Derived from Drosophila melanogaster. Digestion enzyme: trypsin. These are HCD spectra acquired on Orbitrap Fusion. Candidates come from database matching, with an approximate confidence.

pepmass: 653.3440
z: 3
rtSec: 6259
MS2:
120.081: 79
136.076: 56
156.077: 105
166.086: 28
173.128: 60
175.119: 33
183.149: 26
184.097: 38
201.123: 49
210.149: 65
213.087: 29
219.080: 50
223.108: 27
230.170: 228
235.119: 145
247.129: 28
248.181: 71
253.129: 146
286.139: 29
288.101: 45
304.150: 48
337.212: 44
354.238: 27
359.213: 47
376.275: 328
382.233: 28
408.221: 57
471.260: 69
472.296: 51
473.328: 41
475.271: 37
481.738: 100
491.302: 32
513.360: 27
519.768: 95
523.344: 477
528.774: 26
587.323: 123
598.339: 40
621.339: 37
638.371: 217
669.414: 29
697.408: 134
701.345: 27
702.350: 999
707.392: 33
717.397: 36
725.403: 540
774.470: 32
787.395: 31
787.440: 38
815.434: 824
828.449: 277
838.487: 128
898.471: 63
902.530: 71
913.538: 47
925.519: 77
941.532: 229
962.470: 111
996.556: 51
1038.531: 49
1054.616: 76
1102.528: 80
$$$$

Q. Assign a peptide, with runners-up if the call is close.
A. {"(tmt)-ELDDLM(ox)ASLSDFK(tmt)": "very high, 99%"}

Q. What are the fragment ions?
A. 376.275 = y1 | 523.344 = y2 | 638.371 = y3 | 725.403 = y4 | 838.487 = y5 | 925.519 = y6 | 996.556 = y7 | 359.213 = b1 | 472.296 = b2 | 587.323 = b3 | 702.350 = b4 | 815.434 = b5 | 962.470 = b6 | 621.339 = y3-NH3 | 707.392 = y4-H2O | 898.471 = b6-CH4SO | 1102.528 = b8-H2O | 787.440 = a5 | 173.128 = internal-SL-CO | 201.123 = internal-SL | 219.080 = internal-M(ox)A | 120.081 = immonium F | 230.170 = cleaved tag

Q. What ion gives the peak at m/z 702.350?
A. m/z 702.350 is identified as b4, representing the first 4 residues (ELDD), charge 1+.

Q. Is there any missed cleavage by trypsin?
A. No.

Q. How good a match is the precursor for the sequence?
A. m/z (calc) = 653.3446; error = -0.9 ppm.